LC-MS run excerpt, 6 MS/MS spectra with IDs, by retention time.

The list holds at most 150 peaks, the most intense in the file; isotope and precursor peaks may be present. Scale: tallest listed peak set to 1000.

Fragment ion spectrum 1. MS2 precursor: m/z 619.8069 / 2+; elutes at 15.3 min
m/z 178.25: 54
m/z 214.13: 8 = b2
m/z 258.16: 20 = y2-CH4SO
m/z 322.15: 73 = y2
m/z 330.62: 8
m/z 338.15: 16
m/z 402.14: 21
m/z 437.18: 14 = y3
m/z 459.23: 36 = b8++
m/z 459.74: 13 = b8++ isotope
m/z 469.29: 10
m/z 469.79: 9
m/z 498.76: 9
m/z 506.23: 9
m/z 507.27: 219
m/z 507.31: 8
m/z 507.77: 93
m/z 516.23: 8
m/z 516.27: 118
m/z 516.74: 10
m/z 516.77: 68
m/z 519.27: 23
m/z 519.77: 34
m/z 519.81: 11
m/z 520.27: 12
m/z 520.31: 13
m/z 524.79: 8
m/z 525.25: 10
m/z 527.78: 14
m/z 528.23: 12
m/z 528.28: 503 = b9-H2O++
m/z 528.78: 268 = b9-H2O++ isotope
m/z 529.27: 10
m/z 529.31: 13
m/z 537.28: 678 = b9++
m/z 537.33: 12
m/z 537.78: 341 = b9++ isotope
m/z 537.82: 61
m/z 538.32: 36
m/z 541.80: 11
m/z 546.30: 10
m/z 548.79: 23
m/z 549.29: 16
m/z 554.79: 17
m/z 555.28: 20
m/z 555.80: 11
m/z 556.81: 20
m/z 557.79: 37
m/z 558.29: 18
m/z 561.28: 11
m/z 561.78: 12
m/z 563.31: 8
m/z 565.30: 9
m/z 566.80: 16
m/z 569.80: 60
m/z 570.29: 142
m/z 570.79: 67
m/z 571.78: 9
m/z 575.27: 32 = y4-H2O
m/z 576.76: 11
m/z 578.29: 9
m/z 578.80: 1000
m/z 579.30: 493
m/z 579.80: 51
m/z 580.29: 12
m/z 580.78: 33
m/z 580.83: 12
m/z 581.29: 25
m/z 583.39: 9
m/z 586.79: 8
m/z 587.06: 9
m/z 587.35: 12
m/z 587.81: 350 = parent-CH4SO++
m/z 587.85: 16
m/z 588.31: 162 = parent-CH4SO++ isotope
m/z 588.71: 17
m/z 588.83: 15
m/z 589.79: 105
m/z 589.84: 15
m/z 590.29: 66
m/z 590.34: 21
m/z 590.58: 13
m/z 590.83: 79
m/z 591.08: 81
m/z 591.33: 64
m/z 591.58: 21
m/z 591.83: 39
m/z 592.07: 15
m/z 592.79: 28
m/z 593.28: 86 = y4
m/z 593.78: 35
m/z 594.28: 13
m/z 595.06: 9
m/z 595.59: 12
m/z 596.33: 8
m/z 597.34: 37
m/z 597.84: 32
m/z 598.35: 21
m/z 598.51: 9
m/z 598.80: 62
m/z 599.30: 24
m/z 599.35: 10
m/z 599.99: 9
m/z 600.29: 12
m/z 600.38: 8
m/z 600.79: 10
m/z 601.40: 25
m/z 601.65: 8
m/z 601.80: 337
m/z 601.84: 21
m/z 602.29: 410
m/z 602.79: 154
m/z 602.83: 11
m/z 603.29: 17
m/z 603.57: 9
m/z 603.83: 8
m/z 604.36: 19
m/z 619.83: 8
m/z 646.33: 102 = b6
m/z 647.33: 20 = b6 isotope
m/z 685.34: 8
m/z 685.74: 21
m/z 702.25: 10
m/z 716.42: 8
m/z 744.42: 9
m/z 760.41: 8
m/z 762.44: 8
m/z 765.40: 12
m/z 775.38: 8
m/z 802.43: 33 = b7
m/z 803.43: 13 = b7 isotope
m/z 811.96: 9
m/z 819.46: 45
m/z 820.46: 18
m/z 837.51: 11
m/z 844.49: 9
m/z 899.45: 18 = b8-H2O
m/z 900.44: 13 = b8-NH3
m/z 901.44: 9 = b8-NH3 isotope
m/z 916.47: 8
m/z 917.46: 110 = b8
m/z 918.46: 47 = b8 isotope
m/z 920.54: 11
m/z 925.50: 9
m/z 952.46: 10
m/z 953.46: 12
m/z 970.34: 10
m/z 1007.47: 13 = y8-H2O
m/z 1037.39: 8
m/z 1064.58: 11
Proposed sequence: GRFGVERDRM[Oxidation]
Confidence in the match: highly likely, 90%

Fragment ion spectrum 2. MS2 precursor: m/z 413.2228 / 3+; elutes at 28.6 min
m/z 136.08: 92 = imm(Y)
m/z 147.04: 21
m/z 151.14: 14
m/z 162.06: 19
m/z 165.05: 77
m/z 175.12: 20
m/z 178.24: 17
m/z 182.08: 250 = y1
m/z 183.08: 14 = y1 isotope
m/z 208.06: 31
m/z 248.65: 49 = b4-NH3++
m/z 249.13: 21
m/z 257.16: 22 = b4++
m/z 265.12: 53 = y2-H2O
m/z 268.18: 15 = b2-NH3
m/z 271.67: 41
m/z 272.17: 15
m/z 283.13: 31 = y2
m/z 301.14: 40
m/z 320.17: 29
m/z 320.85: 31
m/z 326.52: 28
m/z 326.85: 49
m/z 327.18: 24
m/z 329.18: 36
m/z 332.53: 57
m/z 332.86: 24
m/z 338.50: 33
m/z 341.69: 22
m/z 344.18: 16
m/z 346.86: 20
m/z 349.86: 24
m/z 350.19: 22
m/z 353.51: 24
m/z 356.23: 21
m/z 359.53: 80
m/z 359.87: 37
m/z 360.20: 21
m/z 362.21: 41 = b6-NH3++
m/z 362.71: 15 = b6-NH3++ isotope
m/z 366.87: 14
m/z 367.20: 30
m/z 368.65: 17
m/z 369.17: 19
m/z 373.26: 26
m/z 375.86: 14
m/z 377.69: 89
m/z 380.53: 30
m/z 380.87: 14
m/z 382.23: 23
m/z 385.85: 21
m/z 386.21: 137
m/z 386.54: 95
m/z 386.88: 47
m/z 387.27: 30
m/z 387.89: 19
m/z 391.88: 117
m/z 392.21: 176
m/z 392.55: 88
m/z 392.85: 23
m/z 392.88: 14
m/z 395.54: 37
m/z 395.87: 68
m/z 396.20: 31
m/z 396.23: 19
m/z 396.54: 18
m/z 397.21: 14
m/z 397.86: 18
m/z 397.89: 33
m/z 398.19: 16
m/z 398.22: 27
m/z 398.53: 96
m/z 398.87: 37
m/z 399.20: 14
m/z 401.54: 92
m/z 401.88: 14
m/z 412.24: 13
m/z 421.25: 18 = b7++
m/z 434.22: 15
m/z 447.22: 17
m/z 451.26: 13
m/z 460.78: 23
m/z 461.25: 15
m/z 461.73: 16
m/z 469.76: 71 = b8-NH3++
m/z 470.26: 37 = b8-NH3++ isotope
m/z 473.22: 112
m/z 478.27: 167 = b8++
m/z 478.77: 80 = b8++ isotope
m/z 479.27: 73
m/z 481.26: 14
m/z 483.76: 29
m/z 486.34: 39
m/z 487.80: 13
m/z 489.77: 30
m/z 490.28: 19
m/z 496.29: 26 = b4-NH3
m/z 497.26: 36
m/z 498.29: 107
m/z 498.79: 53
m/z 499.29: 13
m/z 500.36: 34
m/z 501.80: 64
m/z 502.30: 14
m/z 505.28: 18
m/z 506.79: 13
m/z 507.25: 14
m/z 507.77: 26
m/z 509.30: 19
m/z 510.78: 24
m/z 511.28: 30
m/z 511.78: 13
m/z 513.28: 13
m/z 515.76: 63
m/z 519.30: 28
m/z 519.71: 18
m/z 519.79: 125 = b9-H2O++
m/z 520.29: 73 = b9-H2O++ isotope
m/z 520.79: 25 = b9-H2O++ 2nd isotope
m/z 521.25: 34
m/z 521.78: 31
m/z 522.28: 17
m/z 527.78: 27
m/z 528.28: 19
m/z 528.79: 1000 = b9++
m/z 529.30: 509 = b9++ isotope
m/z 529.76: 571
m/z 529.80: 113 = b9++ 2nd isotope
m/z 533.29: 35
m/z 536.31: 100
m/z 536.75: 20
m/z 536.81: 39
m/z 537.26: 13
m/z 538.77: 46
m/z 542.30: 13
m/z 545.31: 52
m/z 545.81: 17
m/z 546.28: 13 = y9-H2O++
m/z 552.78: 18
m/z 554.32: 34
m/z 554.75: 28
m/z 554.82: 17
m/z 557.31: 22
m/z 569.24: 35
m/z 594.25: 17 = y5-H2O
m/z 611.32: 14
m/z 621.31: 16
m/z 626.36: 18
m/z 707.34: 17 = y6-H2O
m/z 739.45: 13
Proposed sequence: KRLDINTNTY
Confidence in the match: highly likely, 90%

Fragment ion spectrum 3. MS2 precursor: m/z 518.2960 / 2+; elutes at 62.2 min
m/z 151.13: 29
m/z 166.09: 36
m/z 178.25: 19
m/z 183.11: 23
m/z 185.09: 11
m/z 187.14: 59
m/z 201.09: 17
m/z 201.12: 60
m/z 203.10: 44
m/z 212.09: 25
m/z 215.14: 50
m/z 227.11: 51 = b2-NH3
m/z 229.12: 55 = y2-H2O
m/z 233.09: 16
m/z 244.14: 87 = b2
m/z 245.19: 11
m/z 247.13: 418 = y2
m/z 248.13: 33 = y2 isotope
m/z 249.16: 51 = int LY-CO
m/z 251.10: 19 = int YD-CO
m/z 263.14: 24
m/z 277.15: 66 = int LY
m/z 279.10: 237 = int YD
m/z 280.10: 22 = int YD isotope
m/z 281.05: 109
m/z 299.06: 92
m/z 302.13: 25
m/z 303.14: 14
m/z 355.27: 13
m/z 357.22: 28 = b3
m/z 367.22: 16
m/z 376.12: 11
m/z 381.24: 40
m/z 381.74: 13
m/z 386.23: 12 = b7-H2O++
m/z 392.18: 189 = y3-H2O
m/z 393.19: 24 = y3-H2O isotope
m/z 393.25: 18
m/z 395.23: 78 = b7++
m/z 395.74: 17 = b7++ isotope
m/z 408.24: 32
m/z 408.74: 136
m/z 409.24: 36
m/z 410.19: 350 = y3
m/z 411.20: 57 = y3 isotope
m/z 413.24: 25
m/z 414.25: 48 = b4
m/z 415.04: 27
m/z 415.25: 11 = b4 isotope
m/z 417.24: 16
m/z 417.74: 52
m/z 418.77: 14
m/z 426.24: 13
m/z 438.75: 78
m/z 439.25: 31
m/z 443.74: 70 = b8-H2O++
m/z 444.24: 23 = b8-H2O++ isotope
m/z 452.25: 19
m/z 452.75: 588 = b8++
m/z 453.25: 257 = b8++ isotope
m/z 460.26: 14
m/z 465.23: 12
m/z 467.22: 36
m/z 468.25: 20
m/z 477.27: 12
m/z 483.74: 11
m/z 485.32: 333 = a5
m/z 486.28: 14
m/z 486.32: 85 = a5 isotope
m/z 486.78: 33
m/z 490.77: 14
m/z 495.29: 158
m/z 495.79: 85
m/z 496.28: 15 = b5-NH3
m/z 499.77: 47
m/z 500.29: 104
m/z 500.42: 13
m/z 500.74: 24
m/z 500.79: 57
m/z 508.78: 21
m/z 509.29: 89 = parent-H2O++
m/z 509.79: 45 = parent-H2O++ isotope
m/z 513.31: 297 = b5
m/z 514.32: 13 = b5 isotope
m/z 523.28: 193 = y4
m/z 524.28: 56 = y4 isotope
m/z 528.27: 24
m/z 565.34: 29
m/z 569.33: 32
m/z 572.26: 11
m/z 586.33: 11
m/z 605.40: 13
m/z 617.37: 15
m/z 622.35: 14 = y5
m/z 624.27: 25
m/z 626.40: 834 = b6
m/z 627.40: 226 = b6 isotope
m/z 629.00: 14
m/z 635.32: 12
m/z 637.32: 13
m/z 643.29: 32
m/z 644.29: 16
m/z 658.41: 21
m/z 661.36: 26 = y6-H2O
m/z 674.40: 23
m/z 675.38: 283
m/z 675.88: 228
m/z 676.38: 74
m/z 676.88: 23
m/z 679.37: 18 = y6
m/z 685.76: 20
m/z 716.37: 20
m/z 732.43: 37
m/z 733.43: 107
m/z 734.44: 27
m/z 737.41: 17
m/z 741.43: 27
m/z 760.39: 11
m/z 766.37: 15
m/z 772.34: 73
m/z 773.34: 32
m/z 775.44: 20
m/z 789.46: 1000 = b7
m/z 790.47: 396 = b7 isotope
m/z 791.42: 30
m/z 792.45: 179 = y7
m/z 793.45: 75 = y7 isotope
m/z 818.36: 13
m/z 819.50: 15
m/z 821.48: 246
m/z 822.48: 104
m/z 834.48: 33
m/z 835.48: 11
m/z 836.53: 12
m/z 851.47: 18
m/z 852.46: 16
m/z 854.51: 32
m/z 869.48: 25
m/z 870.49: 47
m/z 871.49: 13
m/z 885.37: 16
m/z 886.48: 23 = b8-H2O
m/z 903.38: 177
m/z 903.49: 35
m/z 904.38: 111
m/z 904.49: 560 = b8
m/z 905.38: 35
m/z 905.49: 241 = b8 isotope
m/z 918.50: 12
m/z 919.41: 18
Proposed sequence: SRLGVLYDL
Confidence in the match: almost certain, 99%

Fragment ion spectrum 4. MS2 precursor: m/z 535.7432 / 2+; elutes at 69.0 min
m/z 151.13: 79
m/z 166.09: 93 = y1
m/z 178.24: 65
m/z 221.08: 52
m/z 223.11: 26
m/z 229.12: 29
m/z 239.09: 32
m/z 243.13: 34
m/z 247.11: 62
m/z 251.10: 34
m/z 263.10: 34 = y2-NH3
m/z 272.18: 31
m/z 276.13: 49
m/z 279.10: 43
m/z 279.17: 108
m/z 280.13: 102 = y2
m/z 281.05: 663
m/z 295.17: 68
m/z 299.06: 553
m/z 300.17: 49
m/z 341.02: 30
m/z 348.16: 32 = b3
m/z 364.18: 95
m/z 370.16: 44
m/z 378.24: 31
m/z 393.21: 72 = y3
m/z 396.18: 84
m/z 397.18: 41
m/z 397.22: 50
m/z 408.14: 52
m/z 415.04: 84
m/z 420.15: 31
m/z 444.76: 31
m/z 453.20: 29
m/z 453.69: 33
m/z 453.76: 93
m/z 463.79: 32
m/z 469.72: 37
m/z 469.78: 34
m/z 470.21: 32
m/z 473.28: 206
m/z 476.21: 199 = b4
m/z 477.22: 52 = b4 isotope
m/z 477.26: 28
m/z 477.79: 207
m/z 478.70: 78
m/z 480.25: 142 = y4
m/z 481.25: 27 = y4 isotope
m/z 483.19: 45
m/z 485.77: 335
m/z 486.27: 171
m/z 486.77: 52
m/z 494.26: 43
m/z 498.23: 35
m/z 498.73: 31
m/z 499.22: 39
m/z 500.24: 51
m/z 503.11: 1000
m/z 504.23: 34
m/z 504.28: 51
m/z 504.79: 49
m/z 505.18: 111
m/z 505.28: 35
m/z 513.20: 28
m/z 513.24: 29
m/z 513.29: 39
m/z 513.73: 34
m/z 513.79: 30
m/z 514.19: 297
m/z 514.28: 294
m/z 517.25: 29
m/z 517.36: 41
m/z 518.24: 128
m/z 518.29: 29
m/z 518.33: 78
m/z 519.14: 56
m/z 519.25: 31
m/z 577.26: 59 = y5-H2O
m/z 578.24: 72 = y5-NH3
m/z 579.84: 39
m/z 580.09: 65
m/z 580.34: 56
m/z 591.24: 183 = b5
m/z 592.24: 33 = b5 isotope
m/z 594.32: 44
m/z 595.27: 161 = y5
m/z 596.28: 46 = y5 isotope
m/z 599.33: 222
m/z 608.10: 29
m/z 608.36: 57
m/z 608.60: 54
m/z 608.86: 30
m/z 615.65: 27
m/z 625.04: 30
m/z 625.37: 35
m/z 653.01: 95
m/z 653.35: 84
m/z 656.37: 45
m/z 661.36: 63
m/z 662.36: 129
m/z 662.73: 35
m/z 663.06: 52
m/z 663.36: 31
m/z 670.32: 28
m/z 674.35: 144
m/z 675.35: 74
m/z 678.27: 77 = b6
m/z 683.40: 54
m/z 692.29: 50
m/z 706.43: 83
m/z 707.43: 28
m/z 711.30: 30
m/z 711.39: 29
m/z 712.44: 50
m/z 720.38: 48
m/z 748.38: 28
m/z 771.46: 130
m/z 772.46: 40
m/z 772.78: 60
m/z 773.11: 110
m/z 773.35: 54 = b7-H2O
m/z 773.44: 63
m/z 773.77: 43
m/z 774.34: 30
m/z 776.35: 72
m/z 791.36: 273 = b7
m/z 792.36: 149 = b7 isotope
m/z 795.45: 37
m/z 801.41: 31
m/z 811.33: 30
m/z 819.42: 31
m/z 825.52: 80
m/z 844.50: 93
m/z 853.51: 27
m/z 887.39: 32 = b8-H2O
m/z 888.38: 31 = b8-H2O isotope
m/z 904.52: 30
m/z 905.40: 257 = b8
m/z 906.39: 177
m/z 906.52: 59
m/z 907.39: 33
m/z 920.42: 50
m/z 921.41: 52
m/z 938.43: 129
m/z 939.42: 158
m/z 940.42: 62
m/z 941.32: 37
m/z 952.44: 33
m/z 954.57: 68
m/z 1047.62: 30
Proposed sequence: AEFQDSLNF
Confidence in the match: almost certain, 99%
Looks chimeric with: SYPQTDVFL (2+, m/z 535.26): 251.10 = b2, 279.17 = y2, 378.24 = y3, 594.32 = y5, 692.29 = b6, 938.43 = b8

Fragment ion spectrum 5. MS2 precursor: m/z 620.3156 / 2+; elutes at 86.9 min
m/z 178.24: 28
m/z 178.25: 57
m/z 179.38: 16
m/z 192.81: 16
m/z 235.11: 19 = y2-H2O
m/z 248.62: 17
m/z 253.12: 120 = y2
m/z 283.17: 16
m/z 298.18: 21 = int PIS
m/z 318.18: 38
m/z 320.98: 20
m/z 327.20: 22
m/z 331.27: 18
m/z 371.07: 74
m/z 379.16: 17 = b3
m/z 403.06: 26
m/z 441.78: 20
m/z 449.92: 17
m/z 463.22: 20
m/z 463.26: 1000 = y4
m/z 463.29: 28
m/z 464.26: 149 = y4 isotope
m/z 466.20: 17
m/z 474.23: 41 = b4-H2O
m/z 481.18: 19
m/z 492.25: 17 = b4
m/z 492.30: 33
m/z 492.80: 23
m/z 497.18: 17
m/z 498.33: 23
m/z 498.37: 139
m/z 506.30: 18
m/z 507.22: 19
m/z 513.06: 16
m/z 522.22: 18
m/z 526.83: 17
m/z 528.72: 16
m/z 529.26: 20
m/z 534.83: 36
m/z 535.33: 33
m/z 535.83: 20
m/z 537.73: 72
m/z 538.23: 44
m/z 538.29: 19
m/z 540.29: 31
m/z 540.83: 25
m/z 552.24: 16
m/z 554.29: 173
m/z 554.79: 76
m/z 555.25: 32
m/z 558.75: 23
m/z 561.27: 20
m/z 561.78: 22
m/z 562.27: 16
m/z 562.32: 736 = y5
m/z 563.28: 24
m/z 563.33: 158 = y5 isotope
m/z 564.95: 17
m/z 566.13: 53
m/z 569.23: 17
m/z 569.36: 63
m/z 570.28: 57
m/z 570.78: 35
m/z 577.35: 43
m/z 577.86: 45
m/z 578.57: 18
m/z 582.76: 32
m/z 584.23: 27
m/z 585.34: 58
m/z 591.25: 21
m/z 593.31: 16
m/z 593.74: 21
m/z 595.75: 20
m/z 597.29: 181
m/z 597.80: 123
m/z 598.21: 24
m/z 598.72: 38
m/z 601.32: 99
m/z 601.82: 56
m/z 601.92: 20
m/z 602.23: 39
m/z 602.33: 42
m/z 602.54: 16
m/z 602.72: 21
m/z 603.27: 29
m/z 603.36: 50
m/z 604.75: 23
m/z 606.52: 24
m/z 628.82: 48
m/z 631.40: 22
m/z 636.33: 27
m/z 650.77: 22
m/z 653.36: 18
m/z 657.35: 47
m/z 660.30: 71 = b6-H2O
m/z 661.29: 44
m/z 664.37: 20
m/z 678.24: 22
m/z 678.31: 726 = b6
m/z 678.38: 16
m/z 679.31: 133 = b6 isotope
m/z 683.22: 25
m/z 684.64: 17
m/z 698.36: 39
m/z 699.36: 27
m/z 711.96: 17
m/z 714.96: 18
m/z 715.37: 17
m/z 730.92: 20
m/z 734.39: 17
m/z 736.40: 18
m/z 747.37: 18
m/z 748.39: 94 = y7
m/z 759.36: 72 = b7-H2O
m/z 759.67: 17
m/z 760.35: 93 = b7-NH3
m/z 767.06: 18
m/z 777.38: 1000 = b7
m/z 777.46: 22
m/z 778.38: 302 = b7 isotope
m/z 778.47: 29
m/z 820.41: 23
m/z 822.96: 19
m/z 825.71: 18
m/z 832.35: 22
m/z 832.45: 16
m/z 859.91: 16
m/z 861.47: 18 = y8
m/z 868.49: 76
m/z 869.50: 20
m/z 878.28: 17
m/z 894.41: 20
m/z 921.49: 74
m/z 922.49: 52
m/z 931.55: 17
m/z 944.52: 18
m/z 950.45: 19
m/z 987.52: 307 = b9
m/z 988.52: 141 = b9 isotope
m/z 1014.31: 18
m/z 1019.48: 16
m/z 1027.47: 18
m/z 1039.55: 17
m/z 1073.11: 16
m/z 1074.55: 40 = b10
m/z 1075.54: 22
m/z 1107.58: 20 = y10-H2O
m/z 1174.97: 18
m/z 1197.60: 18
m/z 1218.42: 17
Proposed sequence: NYTIGEVPISF
Confidence in the match: almost certain, 99%

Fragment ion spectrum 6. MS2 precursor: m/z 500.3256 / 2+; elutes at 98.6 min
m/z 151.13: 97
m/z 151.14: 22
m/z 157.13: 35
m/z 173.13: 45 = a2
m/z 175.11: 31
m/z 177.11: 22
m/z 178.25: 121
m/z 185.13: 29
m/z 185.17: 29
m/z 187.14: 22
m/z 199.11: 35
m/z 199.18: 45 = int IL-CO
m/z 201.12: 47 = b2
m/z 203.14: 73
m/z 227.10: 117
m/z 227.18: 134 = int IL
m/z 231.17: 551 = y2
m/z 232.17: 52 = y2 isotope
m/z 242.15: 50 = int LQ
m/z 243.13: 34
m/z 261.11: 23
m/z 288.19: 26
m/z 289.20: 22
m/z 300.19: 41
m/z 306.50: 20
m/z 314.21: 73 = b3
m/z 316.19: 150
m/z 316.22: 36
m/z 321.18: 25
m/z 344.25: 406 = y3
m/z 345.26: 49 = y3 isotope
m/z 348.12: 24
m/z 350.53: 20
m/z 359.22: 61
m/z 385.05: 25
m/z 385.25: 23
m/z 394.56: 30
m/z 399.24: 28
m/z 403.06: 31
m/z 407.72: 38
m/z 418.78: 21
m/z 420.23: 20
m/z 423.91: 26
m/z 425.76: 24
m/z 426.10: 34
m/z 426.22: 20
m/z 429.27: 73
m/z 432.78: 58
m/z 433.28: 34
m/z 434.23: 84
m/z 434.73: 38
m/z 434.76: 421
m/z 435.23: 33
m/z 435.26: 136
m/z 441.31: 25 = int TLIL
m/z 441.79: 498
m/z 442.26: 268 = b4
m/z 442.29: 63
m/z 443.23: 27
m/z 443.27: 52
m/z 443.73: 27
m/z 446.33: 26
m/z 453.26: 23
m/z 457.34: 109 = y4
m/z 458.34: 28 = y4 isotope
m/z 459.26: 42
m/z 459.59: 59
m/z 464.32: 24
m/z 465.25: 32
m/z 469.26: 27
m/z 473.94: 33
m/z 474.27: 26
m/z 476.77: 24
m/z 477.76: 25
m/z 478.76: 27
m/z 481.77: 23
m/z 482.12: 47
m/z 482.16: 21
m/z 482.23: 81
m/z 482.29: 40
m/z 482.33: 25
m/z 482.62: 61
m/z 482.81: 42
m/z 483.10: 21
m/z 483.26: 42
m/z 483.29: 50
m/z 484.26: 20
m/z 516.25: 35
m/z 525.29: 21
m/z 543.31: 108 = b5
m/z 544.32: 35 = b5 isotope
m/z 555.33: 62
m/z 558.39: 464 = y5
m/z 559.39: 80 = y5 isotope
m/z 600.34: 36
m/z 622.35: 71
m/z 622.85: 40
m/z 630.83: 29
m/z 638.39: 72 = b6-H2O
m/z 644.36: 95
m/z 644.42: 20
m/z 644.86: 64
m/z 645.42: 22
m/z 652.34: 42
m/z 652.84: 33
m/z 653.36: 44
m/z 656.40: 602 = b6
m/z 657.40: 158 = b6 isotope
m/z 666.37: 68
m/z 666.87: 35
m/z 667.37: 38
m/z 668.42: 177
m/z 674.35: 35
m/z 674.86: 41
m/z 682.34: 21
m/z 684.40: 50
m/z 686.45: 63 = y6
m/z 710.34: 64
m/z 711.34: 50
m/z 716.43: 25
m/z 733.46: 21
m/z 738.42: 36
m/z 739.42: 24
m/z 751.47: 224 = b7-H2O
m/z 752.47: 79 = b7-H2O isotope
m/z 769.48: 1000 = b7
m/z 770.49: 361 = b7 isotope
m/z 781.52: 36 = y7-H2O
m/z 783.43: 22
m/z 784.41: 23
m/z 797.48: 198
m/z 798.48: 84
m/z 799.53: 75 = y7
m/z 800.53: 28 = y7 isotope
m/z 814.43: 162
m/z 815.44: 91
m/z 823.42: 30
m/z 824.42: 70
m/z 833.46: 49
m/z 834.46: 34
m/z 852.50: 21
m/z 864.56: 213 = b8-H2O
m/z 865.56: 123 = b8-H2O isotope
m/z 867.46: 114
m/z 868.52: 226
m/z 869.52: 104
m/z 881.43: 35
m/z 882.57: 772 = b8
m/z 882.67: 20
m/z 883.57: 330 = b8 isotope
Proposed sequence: SILQTLILV
Confidence in the match: almost certain, 99%

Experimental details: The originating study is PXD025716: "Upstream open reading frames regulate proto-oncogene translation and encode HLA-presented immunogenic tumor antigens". This sample is of Homo sapiens origin. Sample conditions: material: CD34-enriched hematopoietic progenitor cells from mobilized blood; clinical group: benign (no hematological malignancy); extract: HLA class I peptides (W6/32 immunoaffinity); method: nano-LC-MS/MS, Orbitrap Fusion Lumos, CID, positive. Undigested sample; no protease applied. The experiment used CID for fragmentation.